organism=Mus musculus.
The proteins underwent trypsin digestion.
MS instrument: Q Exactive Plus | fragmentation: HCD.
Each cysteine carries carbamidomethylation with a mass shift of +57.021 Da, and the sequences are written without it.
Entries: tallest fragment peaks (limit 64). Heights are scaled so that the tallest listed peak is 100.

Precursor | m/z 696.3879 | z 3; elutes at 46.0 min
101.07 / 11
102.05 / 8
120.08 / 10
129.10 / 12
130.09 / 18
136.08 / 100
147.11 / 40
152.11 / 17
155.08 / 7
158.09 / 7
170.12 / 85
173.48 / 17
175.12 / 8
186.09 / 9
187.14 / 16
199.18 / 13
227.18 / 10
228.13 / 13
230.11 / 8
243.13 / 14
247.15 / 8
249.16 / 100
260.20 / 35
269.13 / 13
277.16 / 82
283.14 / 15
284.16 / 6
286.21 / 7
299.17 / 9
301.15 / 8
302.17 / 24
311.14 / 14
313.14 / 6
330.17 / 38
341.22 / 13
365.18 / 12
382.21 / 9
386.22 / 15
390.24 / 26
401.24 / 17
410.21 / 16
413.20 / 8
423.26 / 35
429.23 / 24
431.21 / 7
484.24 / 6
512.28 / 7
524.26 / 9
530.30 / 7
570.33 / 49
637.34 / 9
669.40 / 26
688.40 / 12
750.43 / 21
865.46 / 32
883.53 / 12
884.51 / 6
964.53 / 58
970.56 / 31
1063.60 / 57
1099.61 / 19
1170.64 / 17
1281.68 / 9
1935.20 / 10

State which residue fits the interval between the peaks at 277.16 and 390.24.
gap=113.08; residue=leucine or isoleucine (L/I); residue mass=113.08

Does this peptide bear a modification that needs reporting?
Modified: yes (hydroxyisobutyrylation on K12).

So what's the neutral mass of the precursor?
Mass (neutral) 2086.142 Da, computed as (m/z − 1.00728) × 3.

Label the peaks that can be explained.
101.07 Q immonium, 102.05 E immonium, 120.08 F immonium, 129.10 y1-H2O, 130.09 y1-NH3, 136.08 Y immonium, 147.11 y1, 158.09 internal NA-CO, 186.09 internal NA, 199.18 internal LI-CO, 227.18 internal LI, 228.13 internal LN, 230.11 internal TQ, 247.15 internal VF, 249.16 a2, 260.20 y2, 277.16 b2, 283.14 internal FY-CO, 299.17 internal LNA, 301.15 internal ATQ, 302.17 internal SK(+86.04), 311.14 internal FY, 341.22 internal ILN, 390.24 b3, 401.24 internal SK(+86.04)V, 410.21 internal VFY, 413.20 internal ESK(+86.04)-H2O, 423.26 y3, 431.21 internal ESK(+86.04), 570.33 y4, 669.40 y5, 688.40 b6, 883.53 y6, 970.56 y7, 1099.61 y8, 1170.64 y9, 1281.68 y10-NH3

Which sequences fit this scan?
YLILNATQAESK(+86.04)VFYLK (90%)